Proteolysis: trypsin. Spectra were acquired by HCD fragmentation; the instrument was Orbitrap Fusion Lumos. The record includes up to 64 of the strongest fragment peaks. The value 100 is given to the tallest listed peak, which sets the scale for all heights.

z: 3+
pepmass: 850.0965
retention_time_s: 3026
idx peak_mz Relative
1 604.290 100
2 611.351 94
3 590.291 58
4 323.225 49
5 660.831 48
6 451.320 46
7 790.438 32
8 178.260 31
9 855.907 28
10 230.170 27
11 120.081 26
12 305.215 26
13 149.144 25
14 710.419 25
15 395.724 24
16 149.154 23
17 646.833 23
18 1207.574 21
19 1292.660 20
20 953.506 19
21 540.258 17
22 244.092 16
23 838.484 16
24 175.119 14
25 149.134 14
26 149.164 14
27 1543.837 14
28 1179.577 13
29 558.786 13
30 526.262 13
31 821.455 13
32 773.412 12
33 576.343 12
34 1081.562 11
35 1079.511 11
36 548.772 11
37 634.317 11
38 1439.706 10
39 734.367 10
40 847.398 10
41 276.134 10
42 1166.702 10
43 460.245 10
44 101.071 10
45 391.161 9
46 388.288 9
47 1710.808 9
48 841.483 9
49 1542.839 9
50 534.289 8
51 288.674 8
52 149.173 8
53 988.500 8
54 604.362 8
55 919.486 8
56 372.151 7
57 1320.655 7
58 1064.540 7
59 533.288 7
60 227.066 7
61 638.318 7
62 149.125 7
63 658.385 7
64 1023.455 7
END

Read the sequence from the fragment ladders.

Precursor record: m/z 850.0965 | charge 3+ | neutral mass 2547.268 Da.

Here is the y series, read from the C-terminus and starting from water plus a proton (19.018):
y1 451.320: +432.302 = K(+304.21)
y2 611.351: +160.031 = C(+57.02)
y3 710.419: +99.068 = V
y4 838.484: +128.065 = Q
y5 953.506: +115.022 = D
y6 1081.562: +128.056 = Q
Gap from the last y ion to MH+: 1466.71 = an unresolved gap

b series (read from the N-terminus; start 1.007, a proton):
b2 576.343: +575.336 = a gap that could be D + R, after taking off the terminal +304.21
b4 790.438: +214.095 = a gap that could be D + V
b5 919.486: +129.048 = E
b6 1079.511: +160.025 = C(+57.02)
b7 1207.574: +128.063 = Q
b8 1320.655: +113.081 = L/I
b? 1710.808: +390.153 = an unresolved gap

From b 1320.655, y 1081.562 and the neutral mass: 147.07 = F

These singly charged ions give only part of the sequence: [575.336][214.095]EC[+57.0215]QLFQDQVC[+57.0215]K[+304.2071]. Mass does not tell L from I, so L stands for either.

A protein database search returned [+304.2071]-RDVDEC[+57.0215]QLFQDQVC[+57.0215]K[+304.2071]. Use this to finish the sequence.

The gap of 575.336 is [+304.2071]-RD, calculated 575.335.
The gap of 214.095 is VD, calculated 214.095.
Its calculated mass is 2547.271 Da, and the precursor gives 2547.268.

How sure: firm
Fragment assignments: 101.071: imm. Q | 120.081: imm. F | 244.092: internal QD | 276.134: internal FQ | 288.674: b2++ | 305.215: tag ion | 372.151: internal QDQ | 391.161: internal FQD | 395.724: b4++ | 451.320: y1 | 460.245: b5++ | 540.258: b6++ | 576.343: b2 | 604.290: b7++ | 611.351: y2 | 658.385: b3-NH3 | 660.831: b8++ | 710.419: y3 | 734.367: b9++ | 773.412: b4-NH3 | 790.438: b4 | 821.455: y4-NH3 | 838.484: y4 | 847.398: b11-NH3++ | 855.907: b11++ | 919.486: b5 | 953.506: y5 | 1064.540: y6-NH3 | 1079.511: b6 | 1081.562: y6 | 1179.577: a7 | 1207.574: b7 | 1292.660: a8 | 1320.655: b8 | 1710.808: b11